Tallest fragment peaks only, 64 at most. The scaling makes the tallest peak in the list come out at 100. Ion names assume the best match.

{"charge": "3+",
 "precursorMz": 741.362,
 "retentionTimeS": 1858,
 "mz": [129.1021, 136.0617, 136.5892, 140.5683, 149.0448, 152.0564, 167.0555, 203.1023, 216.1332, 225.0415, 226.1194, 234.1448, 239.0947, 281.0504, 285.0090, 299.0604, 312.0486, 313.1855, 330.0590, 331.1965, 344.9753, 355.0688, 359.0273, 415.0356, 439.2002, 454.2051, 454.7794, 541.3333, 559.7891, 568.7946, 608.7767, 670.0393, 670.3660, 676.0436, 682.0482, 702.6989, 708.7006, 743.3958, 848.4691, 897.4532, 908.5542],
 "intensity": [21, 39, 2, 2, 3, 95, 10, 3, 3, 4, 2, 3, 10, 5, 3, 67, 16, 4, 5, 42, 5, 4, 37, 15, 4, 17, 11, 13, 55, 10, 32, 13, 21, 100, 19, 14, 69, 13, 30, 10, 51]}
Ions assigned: 234.1448 [y2 +SK], 331.1965 [y3 +P], 541.3333 [y5 +PL], 908.5542 [y9], 454.7794 [y9(2+)], 454.2051 [b4], 129.1021 [y1-18], 216.1332 [y2-18], 313.1855 [y3-18], 608.7767 [b10-98(2+)], 897.4532 [b16-98(2+)], 708.7006 [precursor-98(3+)]
Assignment: [Gln->pyro-Glu]-QRADS[Phospho]RES[Phospho]LKPAAKPLPSK (confidence 0.90)
Chemical formula: C89H154N28O34P2; Theoretical neutral mass: 2221.0657 Da; Matched intensity: 31%; Source protein: Microtubule-associated protein 1B (MAP1B, P46821); Taxon: Homo sapiens

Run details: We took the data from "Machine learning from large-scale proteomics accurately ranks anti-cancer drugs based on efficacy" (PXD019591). organism=Homo sapiens. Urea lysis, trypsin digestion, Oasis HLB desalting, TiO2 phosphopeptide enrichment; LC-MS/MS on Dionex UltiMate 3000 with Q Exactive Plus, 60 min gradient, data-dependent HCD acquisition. Sample details: material: cancer cell line. The protein sample was treated with trypsin for digestion. What were the spectra measured on? Q Exactive Plus.